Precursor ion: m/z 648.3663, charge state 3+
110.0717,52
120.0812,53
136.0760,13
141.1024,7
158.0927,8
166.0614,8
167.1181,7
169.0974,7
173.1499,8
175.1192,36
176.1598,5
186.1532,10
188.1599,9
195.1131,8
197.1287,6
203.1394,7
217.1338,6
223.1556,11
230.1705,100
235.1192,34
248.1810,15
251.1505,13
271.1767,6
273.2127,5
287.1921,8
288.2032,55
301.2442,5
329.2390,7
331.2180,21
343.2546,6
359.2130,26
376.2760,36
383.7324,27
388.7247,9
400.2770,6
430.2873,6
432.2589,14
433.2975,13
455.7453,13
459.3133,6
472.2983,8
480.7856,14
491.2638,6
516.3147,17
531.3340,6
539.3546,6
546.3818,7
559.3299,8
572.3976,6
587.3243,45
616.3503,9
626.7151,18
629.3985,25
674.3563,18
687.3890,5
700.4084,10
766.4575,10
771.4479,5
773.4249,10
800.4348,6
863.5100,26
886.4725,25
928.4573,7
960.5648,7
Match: (tmt)-EIDLADPPPHLVEIR
Confidence: confident
Calculated monoisotopic mass: 1942.0727 Da
From protein: C2 domain-containing protein (EMIHUDRAFT_111026, R1FHL7)
Taxon: Emiliania huxleyi
Precursor neutral mass: 1942.077 Da
Peak labels: 110.0717 = H immonium, 158.0927 = y1-NH3, 167.1181 = int(PP-CO), 175.1192 = y1, 195.1131 = int(PP), 223.1556 = int(HL-CO), 230.1705 = whole tag, 235.1192 = int(PH), 251.1505 = int(HL), 271.1767 = y2-NH3, 288.2032 = y2, 331.2180 = a1, 359.2130 = b1, 383.7324 = y6++, 432.2589 = y7++, 472.2983 = b2, 480.7856 = y8++, 516.3147 = y4, 559.3299 = a3, 587.3243 = b3, 629.3985 = y5, 700.4084 = b4, 766.4575 = y6, 771.4479 = b5, 863.5100 = y7, 886.4725 = b6, 960.5648 = y8

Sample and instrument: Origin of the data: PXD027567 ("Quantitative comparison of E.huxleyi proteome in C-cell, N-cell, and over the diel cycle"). Source species: Emiliania huxleyi. Digestion of the proteins employed trypsin. MS2 spectra: HCD, acquired on Q Exactive HF.